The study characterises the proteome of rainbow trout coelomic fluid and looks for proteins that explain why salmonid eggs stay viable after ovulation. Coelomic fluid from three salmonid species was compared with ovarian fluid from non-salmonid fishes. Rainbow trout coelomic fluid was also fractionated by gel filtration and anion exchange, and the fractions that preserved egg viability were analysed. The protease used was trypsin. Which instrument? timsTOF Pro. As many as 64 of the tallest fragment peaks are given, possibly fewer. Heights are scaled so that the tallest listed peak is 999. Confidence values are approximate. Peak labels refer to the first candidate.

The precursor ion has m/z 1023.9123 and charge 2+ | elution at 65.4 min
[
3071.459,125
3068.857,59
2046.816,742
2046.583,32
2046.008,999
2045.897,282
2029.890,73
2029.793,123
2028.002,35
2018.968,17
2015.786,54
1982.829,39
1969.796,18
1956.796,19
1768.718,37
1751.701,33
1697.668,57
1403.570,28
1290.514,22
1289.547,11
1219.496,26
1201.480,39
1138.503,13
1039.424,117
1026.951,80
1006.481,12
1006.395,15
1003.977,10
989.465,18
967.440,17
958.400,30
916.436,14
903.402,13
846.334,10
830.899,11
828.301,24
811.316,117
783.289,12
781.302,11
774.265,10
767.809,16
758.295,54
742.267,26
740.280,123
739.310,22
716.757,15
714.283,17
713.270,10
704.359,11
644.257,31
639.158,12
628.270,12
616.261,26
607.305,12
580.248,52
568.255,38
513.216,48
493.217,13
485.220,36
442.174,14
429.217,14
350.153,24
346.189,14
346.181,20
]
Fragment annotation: {"346.18": "y(4)", "350.15": "b(3)", "429.22": "y(5)-64", "485.22": "a(4)", "493.22": "y(5)", "513.22": "b(4)", "580.25": "y(6)", "616.26": "a(5)", "644.26": "b(5)", "740.28": "y(7)", "758.30": "b(6)", "767.81": "y(14)^2", "811.32": "y(8)", "828.30": "b(7)-17", "958.40": "y(17)^2", "1039.42": "y(10)", "1219.50": "b(10)-17", "1289.55": "y(12)", "1290.51": "b(11)-17", "1403.57": "y(13)", "1697.67": "y(15)", "1751.70": "y(16)-17", "1768.72": "y(16)", "2046.82": "precursor"}
Best hit: MFAYMNSYDLAC(+57.02)SM(+15.99)GGGR
Confidence: 99%
PTMs: carbamidomethylation on C12 and oxidation on M14
Error: -0.2 ppm
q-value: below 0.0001
Neutral mass: 2045.810 Da
Stretches of unproven order: S7-Y8, D9-L10, G15-R18